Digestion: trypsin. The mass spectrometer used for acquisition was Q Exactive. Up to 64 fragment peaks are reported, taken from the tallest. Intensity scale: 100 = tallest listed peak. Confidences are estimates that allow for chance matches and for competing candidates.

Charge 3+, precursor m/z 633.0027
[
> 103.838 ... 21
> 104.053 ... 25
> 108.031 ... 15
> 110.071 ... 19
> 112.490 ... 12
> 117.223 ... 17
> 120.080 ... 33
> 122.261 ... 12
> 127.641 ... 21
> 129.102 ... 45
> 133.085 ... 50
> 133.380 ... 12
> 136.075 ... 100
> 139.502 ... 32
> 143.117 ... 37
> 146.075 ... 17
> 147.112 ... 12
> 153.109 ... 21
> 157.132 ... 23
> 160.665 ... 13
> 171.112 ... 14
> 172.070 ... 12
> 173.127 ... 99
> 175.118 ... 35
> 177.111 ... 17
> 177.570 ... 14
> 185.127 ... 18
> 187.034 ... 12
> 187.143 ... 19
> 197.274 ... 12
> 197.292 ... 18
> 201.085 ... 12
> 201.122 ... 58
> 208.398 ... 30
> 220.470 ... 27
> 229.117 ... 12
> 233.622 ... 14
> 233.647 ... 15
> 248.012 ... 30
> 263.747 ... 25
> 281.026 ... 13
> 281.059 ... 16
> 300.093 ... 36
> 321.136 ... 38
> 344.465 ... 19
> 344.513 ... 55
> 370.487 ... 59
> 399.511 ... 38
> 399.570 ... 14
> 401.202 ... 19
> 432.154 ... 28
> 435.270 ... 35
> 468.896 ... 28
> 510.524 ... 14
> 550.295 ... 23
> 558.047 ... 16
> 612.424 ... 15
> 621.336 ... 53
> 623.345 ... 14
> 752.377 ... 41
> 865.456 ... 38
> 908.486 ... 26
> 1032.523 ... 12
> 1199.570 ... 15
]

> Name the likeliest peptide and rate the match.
{"SLEALLAGNYLMADLFR": 0.99}

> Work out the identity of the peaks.
- imm Y, 136.075
- a(2), 173.127
- b(2), 201.122
- y(5), 621.336
- y(6), 752.377
- y(7), 865.456
- y(3), 435.270
- y(1), 175.118
- imm F, 120.080
- imm M, 104.053
- y(4), 550.295
- b(4), 401.202
- y(10), 1199.570
- b(10), 1032.523